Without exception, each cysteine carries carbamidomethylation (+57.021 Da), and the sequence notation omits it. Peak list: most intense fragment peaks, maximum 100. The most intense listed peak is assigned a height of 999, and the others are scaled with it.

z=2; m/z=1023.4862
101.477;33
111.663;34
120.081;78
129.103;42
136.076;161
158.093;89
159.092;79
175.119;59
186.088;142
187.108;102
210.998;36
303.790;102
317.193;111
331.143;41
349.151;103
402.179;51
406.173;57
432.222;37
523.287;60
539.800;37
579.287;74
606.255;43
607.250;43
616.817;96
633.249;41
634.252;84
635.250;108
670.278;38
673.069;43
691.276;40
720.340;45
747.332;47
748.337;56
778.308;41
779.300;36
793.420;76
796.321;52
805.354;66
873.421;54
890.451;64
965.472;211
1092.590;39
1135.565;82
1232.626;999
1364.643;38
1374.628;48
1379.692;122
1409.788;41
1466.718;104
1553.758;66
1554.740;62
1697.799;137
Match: NAYGSSSFPGIGDTLFDAAR, probability 99%
Mods: none | Bonds covered: 14 of 19 | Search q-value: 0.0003 | From protein: glutamate carboxypeptidase II (LOC116287417, A0A6P8HBS9) | Protein positions: 713-732 | Precursor neutral mass: 2044.958 Da | Peptide ends: one end was not made by the enzyme | Order not shown by the fragments: N1-A2, G10-I11, G12-D13, T14-L15
Explained peaks: 120.081 (immonium F) | 136.076 (immonium Y) | 158.093 (a2) | 175.119 (y1) | 186.088 (b2) | 317.193 (y3) | 331.143 (b3-18) | 349.151 (b3) | 406.173 (b4) | 432.222 (y4) | 579.287 (y5) | 616.817 (y12(2+)) | 793.420 (y7) | 796.321 (b8-18) | 965.472 (y9) | 1135.565 (y11) | 1232.626 (y12) | 1379.692 (y13) | 1466.718 (y14) | 1553.758 (y15) | 1697.799 (y17)

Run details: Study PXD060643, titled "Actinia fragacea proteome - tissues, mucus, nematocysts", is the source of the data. Organism: Actinia fragacea. Cleavage enzyme: trypsin. The instrument in this experiment was Q Exactive HF; ions were fragmented by HCD.